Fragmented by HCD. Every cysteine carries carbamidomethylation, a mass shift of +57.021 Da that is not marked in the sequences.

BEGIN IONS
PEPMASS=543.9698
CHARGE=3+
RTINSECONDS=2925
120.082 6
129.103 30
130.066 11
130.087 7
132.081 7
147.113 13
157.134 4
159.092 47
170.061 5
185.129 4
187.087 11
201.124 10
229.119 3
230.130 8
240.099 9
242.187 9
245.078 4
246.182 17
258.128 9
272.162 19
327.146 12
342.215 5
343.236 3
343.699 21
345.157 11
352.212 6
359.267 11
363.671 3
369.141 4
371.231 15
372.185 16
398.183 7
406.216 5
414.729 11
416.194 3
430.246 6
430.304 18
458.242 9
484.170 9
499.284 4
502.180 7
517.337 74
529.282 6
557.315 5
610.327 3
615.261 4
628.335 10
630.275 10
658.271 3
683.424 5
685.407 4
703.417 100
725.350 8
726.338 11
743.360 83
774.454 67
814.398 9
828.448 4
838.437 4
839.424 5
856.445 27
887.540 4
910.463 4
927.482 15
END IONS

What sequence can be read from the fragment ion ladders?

The neutral mass calculated from the precursor m/z 543.9698 and charge 3+ is 1628.888 Da.

With water plus a proton (19.018) as the starting point, the y ladder from the C-terminus reads:
y1 147.113: +128.095 = K
y2 246.182: +99.069 = V
y3 359.267: +113.085 = L/I
y4 430.304: +71.037 = A
y5 517.337: +87.033 = S
y6 703.417: +186.080 = W
y7 774.454: +71.037 = A
y8 887.540: +113.086 = L/I
Whole peptide (MH+) minus the last y ion: 742.35 = a gap, left open

Reading from the N-terminal end, the b series starts at a proton (1.007):
b2 242.187: +241.180 = possibly K + L/I
b3 371.231: +129.044 = E
b5 628.335: +257.104 = possibly A + W, or E + Q
b6 743.360: +115.025 = D
b7 856.445: +113.085 = L/I
b8 927.482: +71.037 = A

These steps get as far as [241.180]E[257.104]DLAWSALVK, leaving the gaps open. L is written for L/I.

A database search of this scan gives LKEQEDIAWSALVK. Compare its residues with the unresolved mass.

LK accounts for the 241.180 gap (calc. 241.179).
QE accounts for the 257.104 gap (calc. 257.101).
Whole peptide: calculated 1628.877 Da, measured 1628.888.

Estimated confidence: 99%
Peak annotations: y1-18 at 129.103, y1-17 at 130.087, y1 at 147.113, internal IA-28 at 157.134, immonium W at 159.092, internal IA at 185.129, internal DI-28 at 201.124, internal DI at 229.119, b2 at 242.187, internal ED at 245.078, y2 at 246.182, internal SAL at 272.162, internal AWS-18 at 327.146, a3 at 343.236, y6-17(2+) at 343.699, internal AWS at 345.157, y6(2+) at 352.212, y3 at 359.267, b6-17(2+) at 363.671, b3 at 371.231, b6(2+) at 372.185, internal AWSA at 416.194, y4 at 430.304, internal IAWS at 458.242, internal EQED at 502.180, y5 at 517.337, b5-18 at 610.327, b5 at 628.335, y6-18 at 685.407, y6 at 703.417, b6-18 at 725.350, b6-17 at 726.338, b6 at 743.360, y7 at 774.454, a7 at 828.448, b7-18 at 838.437, b7-17 at 839.424, b7 at 856.445, y8 at 887.540, b8-17 at 910.463, b8 at 927.482